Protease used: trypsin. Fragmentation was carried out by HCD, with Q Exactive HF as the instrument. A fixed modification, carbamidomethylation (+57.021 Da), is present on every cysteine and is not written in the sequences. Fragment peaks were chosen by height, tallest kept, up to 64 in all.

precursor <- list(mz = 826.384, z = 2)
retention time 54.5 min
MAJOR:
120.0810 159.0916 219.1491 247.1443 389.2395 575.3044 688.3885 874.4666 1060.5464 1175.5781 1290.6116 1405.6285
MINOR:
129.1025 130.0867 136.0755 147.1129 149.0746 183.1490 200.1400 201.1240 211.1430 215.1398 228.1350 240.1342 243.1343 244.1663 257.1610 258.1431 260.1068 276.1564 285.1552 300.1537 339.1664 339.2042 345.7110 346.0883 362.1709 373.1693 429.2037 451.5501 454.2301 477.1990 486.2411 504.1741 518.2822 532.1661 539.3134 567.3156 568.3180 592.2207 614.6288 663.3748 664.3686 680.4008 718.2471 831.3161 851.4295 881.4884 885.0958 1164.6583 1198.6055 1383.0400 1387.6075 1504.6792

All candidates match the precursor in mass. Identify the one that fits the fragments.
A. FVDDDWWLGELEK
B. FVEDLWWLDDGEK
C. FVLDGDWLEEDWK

The answer is FVDDDWWLGELEK, option A.

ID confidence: 0.99
Ion assignments: {"120.0810": "Imm-F", "129.1025": "y1-H2O", "130.0867": "y1-NH3", "147.1129": "y1", "159.0916": "Imm-W", "215.1398": "internal EL-CO", "219.1491": "a2", "243.1343": "internal EL", "247.1443": "b2", "258.1431": "y2-H2O", "276.1564": "y2", "300.1537": "internal LGE", "346.0883": "internal DDD", "362.1709": "b3", "373.1693": "internal WW", "389.2395": "y3", "477.1990": "b4", "518.2822": "y4", "532.1661": "internal DDDW", "575.3044": "y5", "592.2207": "b5", "688.3885": "y6", "874.4666": "y7", "1060.5464": "y8", "1175.5781": "y9", "1290.6116": "y10", "1387.6075": "y11-H2O", "1405.6285": "y11"}